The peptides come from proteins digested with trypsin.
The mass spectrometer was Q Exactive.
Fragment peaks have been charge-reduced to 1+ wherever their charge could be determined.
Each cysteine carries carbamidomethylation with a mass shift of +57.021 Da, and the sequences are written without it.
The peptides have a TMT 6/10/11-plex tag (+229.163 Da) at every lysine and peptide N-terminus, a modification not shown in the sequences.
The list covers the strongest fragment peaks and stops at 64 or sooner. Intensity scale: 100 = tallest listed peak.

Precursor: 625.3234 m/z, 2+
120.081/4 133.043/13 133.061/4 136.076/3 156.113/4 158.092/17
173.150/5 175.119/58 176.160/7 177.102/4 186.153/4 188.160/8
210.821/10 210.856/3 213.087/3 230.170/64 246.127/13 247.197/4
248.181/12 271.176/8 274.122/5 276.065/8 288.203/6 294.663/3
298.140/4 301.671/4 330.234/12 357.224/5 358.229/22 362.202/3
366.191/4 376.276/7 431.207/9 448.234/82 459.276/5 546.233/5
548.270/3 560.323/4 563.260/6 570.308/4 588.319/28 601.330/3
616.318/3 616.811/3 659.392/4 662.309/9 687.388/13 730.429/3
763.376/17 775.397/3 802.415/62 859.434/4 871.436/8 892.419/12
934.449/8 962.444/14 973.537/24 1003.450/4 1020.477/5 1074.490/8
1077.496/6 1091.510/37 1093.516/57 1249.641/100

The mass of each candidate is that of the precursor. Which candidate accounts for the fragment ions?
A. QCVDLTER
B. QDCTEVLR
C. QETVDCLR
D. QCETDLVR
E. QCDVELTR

Choose C, QETVDCLR. The matched b and y ions number 3 for A, 5 for B, 11 for C, 3 for D and 3 for E.

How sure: 99%
Fragment matches: 1249.641 precursor | 448.234 y3 | 230.170 intact tag | 802.415 b5 | 175.119 y1 | 588.319 b3 | 358.229 b1 | 763.376 y6 | 158.092 y1-17 | 962.444 b6 | 246.127 internal CL-28 | 133.043 immonium C(cam) | 687.388 b4 | 330.234 a1 | 892.419 y7 | 431.207 y3-17 | 271.176 y2-17 | 276.065 internal DC | 934.449 a6 | 563.260 y4 | 288.203 y2 | 459.276 a2 | 546.233 y4-17 | 274.122 internal CL | 560.323 a3 | 570.308 b3-18 | 659.392 a4 | 616.811 precursor-17(2+) | 616.318 precursor-18(2+)